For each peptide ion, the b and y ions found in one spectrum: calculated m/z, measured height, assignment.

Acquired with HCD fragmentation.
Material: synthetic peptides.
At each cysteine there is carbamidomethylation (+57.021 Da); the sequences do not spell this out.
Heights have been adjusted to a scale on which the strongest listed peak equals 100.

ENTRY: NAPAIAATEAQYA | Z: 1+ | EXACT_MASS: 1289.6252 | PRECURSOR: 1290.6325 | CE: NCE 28
mz & int & Ion \\
354.177 & 69 & b4 \\
381.177 & 18 & y3 \\
467.261 & 58 & b5 \\
538.298 & 50 & b6 \\
609.336 & 60 & b7 \\
710.383 & 41 & b8 \\
824.378 & 27 & y8 \\
839.426 & 41 & b9 \\
910.463 & 100 & b10 \\
1038.521 & 72 & b11 \\
1105.552 & 67 & y11 \\
1201.585 & 52 & b12 \\

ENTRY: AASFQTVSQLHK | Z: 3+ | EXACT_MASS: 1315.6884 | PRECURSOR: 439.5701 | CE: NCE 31
mz & int & Ion \\
143.081 & 46 & b2 \\
147.113 & 15 & y1 \\
230.114 & 12 & b3 \\
284.172 & 45 & y2 \\
306.677 & 9 & y5^2 \\
356.211 & 4 & y6^2 \\
377.182 & 6 & b4 \\
397.256 & 19 & y3 \\
406.735 & 2 & y7^2 \\
470.764 & 9 & y8^2 \\
525.314 & 9 & y4 \\
544.298 & 6 & y9^2 \\
587.814 & 6 & y10^2 \\
606.288 & 2 & b6 \\
612.346 & 100 & y5 \\
711.415 & 44 & y6 \\
812.462 & 81 & y7 \\
940.521 & 19 & y8 \\

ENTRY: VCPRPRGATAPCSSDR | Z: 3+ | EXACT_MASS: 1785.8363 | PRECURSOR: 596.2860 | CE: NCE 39
mz & int & Ion \\
175.119 & 100 & y1 \\
260.106 & 23 & b2 \\
361.150 & 38 & y6^2 \\
377.178 & 8 & y3 \\
383.711 & 7 & b6^2 \\
464.210 & 18 & y4 \\
498.264 & 9 & b9^2 \\
533.782 & 36 & b10^2 \\
624.241 & 20 & y5 \\
637.799 & 28 & y12^2 \\
662.324 & 9 & b12^2 \\
721.293 & 62 & y6 \\
764.376 & 8 & y14^2 \\
792.331 & 12 & y7 \\
806.870 & 47 & b15^2 \\

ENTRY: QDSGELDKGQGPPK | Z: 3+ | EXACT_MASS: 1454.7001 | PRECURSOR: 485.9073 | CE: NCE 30
mz & int & Ion \\
147.113 & 9 & y1 \\
171.113 & 7 & y3^2 \\
244.093 & 15 & b2 \\
244.166 & 6 & y2 \\
341.218 & 9 & y3 \\
356.211 & 6 & y7^2 \\
398.240 & 11 & y4 \\
413.725 & 11 & y8^2 \\
437.201 & 6 & b8^2 \\
470.267 & 27 & y9^2 \\
534.788 & 13 & y10^2 \\
563.299 & 61 & y11^2 \\
583.320 & 13 & y6 \\
606.815 & 73 & y12^2 \\
664.328 & 100 & y13^2 \\
711.415 & 6 & y7 \\
826.442 & 8 & y8 \\
939.526 & 4 & y9 \\

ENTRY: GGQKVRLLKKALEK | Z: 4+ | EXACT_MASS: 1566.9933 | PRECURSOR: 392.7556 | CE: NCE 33
mz & int & Ion \\
115.050 & 57 & b2 \\
147.113 & 93 & y1 \\
230.642 & 4 & y4^2 \\
243.109 & 9 & b3 \\
276.155 & 64 & y2 \\
294.689 & 20 & y5^2 \\
313.690 & 25 & b6^2 \\
314.883 & 1 & y8^3 \\
327.550 & 1 & b9^3 \\
358.737 & 6 & y6^2 \\
366.917 & 6 & y9^3 \\
370.249 & 60 & b10^3 \\
371.204 & 2 & b4 \\
389.239 & 55 & y3 \\
393.928 & 20 & b11^3 \\
399.940 & 23 & y10^3 \\
415.279 & 5 & y7^2 \\
426.774 & 12 & b8^2 \\
431.622 & 17 & b12^3 \\
442.638 & 30 & y11^3 \\
460.277 & 100 & y4 \\
470.272 & 7 & b5 \\
471.821 & 5 & y8^2 \\
474.637 & 16 & b13^3 \\
485.324 & 5 & y12^3 \\
490.822 & 23 & b9^2 \\
504.331 & 9 & y13^3 \\
549.872 & 4 & y9^2 \\
554.869 & 7 & b10^2 \\
588.372 & 24 & y5 \\
590.388 & 22 & b11^2 \\
599.406 & 19 & y10^2 \\
626.373 & 5 & b6 \\
646.930 & 4 & b12^2 \\
663.453 & 8 & y11^2 \\
716.466 & 5 & y6 \\
739.457 & 3 & b7 \\
852.541 & 11 & b8 \\
980.636 & 3 & b9 \\

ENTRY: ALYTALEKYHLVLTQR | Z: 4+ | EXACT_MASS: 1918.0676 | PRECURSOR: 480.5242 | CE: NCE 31
mz & int & Ion \\
175.119 & 9 & y1 \\
185.128 & 38 & b2 \\
303.178 & 4 & y2 \\
404.225 & 21 & y3 \\
433.764 & 8 & y7^2 \\
449.239 & 4 & b4 \\
467.273 & 5 & y11^3 \\
490.952 & 18 & y12^3 \\
515.296 & 7 & y8^2 \\
517.309 & 50 & y4 \\
524.635 & 24 & y13^3 \\
578.989 & 66 & y14^3 \\
616.378 & 47 & y5 \\
616.684 & 6 & y15^3 \\
643.864 & 33 & y10^2 \\
700.406 & 40 & y11^2 \\
729.462 & 25 & y6 \\
735.925 & 100 & y12^2 \\
786.449 & 60 & y13^2 \\
866.521 & 17 & y7 \\
867.981 & 4 & y14^2 \\
1029.584 & 12 & y8 \\

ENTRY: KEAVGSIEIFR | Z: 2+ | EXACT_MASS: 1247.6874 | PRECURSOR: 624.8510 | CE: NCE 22
mz & int & Ion \\
175.119 & 7 & y1 \\
258.145 & 18 & b2 \\
322.187 & 12 & y2 \\
329.182 & 18 & b3 \\
343.198 & 4 & b7^2 \\
411.229 & 3 & y7^2 \\
428.250 & 43 & b4 \\
435.271 & 17 & y3 \\
485.272 & 6 & b5 \\
564.314 & 17 & y4 \\
572.304 & 6 & b6 \\
677.398 & 10 & y5 \\
685.388 & 6 & b7 \\
764.430 & 16 & y6 \\
814.430 & 6 & b8 \\
821.452 & 100 & y7 \\
920.520 & 33 & y8 \\
927.515 & 10 & b9 \\
991.557 & 82 & y9 \\
1074.583 & 4 & b10 \\
1120.600 & 96 & y10 \\

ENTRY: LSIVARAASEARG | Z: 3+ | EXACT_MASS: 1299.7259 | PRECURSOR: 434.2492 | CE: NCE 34
mz & int & Ion \\
201.123 & 15 & b2 \\
232.140 & 1 & y2 \\
303.178 & 24 & y3 \\
314.207 & 1 & b3 \\
409.217 & 2 & y8^2 \\
432.220 & 1 & y4 \\
444.736 & 17 & y9^2 \\
494.270 & 50 & y10^2 \\
519.252 & 4 & y5 \\
550.812 & 56 & y11^2 \\
590.289 & 5 & y6 \\
594.328 & 100 & y12^2 \\
661.326 & 9 & y7 \\

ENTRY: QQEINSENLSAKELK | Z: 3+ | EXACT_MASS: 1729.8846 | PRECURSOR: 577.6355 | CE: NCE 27
mz & int & Ion \\
147.113 & 5 & y1 \\
257.124 & 5 & b2 \\
260.197 & 20 & y2 \\
338.205 & 2 & y6^2 \\
386.167 & 2 & b3 \\
389.239 & 2 & y3 \\
394.747 & 2 & y7^2 \\
451.769 & 7 & y8^2 \\
516.290 & 8 & y9^2 \\
517.334 & 2 & y4 \\
559.806 & 29 & y10^2 \\
588.372 & 4 & y5 \\
613.294 & 2 & b5 \\
616.828 & 100 & y11^2 \\
673.370 & 32 & y12^2 \\
675.404 & 27 & y6 \\
737.891 & 41 & y13^2 \\
788.488 & 7 & y7 \\
792.897 & 2 & b14^2 \\
902.531 & 13 & y8 \\
943.412 & 1 & b8 \\
1031.573 & 2 & y9 \\
1118.605 & 2 & y10 \\

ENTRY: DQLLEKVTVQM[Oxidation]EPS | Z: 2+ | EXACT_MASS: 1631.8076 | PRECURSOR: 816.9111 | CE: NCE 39
mz & int & Ion \\
106.050 & 6 & y1 \\
203.103 & 100 & y2 \\
244.093 & 80 & b2 \\
357.177 & 42 & b3 \\
470.261 & 11 & b4 \\
479.181 & 1 & y4 \\
599.304 & 7 & b5 \\
727.398 & 2 & b6 \\
826.467 & 10 & b7 \\
927.515 & 5 & b8 \\
1026.583 & 2 & b9 \\
1154.642 & 1 & b10 \\